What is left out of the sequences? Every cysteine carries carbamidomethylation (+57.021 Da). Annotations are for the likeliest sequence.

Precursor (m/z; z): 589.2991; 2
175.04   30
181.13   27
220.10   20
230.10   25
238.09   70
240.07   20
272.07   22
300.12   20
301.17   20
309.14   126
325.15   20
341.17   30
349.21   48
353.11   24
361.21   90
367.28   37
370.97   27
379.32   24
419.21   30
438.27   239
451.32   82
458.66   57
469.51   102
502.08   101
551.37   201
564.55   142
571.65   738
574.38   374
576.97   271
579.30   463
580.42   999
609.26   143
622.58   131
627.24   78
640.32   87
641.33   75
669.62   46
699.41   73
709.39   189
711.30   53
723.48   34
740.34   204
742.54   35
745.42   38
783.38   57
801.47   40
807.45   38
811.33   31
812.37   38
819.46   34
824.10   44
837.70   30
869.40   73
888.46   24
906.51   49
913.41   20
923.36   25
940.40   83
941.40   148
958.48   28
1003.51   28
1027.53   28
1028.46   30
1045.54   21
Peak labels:
* 341.17 = y2
* 551.37 = y4
* 711.30 = y5
* 627.24 = b6
* 238.09 = b3-H2O
* 353.11 = b4-NH3
* 609.26 = b6-H2O
* 819.46 = b8-H2O
* 580.42 = precursor-H2O^2
Hits:
- VVGNPCPICR[Label:13C(6)], very low, 30%
Observed mass: 1176.584 Da

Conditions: Species sampled: Homo sapiens. Conditions of this sample: strain: Flp-In T-REx 293; material: cells; time: 3 h induction. Proteins were cut into peptides with trypsin. The experiment used LTQ Orbitrap Elite as its mass spectrometer. Fragment tolerance: 0.5 m/z.